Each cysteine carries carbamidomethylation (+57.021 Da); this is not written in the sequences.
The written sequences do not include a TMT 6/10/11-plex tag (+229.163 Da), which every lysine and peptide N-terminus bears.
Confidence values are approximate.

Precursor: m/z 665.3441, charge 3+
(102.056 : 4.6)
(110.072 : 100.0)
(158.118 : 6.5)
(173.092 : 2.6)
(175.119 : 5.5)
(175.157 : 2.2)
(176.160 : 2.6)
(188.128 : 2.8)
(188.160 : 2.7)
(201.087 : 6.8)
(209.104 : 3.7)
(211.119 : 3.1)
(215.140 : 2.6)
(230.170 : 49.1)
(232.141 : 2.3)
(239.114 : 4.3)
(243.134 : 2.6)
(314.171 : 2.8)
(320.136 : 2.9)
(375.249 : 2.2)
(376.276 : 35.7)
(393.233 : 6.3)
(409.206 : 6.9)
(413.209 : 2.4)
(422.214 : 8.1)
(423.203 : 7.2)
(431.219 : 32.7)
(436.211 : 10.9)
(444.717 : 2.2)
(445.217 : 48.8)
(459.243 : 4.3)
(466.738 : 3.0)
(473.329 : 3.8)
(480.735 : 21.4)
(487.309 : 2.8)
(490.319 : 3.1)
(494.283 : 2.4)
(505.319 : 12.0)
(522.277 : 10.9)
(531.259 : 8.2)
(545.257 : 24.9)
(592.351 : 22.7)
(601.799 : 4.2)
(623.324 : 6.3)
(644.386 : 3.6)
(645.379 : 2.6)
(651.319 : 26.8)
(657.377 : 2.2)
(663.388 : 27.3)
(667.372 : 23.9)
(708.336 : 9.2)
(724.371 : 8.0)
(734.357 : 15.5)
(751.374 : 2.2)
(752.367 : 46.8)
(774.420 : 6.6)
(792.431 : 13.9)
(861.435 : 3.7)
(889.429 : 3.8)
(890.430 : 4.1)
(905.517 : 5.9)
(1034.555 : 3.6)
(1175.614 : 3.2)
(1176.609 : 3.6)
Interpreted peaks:
y1 +K	376.276
y2 +Q[Deamidated]	505.319
y3 +S	592.351
y4 +A	663.388
y5 +E	792.431
y6 +L	905.517
y7 +E	1034.555
b1 +Y	393.233
b2 +E	522.277
b3 +E	651.319
b4 +T	752.367
b5 +H	889.429
b5^2	445.217
b6^2 +A	480.735
b7^2 +E	545.257
b8^2 +L	601.799
y2-H2O	487.309
y4-H2O	645.379
y5-H2O	774.420
b4-H2O	734.357
b5-H2O^2	436.211
a2	494.283
a3	623.324
a4	724.371
a5	861.435
internal-AE-CO	173.092
internal-AE	201.087
internal-HA	209.104
internal-TH-CO	211.119
internal-EL-CO	215.140
internal-TH	239.114
internal-EL	243.134
internal-AEL	314.171
imm. E	102.056
imm. H	110.072
tag ion	230.170
b5 M+1	890.430
Leading candidate: YEETHAELEASQ[Deamidated]K (prob. 99%)
Mods: deamidation on Q12
Chemical formula: C81[13C]8H138N18[15N]2O31
Precursor mass error: +2.9 ppm
Residues the ladder does not order: none

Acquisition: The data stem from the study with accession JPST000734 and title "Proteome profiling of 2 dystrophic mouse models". This one is from Mus musculus. Sample conditions: strain: C57BL/6 background; material: tibialis anterior muscle; health: mixed: healthy and Duchenne muscular dystrophy models; time: 16 weeks of age; multiplexed genotypes: wild type, mdx, mdx52 (3 mice each); fraction: IEF fraction 36. Digestion: trypsin. Fragment spectra were generated by HCD and measured on Q Exactive.